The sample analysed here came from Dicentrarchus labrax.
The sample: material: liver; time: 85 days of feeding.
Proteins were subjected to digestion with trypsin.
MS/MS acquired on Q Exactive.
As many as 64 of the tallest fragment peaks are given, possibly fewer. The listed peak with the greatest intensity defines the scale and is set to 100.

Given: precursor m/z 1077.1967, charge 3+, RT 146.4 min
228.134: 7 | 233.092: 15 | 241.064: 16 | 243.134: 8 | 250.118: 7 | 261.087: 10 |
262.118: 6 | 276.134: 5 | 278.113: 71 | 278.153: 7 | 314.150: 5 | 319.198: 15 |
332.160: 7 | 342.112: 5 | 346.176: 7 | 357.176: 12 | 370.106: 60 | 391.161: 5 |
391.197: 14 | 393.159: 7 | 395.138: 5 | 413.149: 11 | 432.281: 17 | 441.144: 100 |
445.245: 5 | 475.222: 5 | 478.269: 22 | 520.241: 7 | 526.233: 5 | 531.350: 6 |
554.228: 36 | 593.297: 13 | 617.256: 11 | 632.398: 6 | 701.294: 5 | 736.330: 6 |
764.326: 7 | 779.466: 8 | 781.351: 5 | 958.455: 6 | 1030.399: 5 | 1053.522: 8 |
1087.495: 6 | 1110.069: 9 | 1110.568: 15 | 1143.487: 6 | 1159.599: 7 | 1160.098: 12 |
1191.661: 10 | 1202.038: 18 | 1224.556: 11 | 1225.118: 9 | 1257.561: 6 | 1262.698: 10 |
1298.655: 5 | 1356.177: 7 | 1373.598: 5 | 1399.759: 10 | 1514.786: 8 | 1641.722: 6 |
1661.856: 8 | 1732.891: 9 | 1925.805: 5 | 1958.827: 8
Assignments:
mz,ion
319.198,y3 +TAK
432.281,y4 +L
531.350,y5 +V
632.398,y6 +T
779.466,y7 +F
1191.661,y11
1262.698,y12 +A
1399.759,y13 +H
1514.786,y14 +D
1661.856,y15 +F
1732.891,y16 +A
1053.522,y19++ +NC[Carbamidomethyl]V
1110.069,y20++ +I
1159.599,y21++ +V
1225.118,y22++ +M
1298.655,y23++ +F
278.113,b2 +YN
391.197,b3 +L
520.241,b4 +E
781.351,b6 +NF
261.087,b2-NH3
617.256,b5-NH3
764.326,b6-NH3
250.118,a2
357.176,int(NLE)
391.161,int(ENF)
393.159,int(NFM)
445.245,int(PSIF)
1110.568,y20++ isotope
1160.098,y21++ isotope
Likeliest peptide: YNLENFMVINC[Carbamidomethyl]VAFDHADPSIFTVLTAK
Estimated confidence: secure
Elemental formula: C147H221N35O43S2
Theoretical neutral mass: 3228.5624 Da
Mass error: +1.8 ppm
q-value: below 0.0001
Species: Dicentrarchus labrax
Measured neutral mass: 3228.568 Da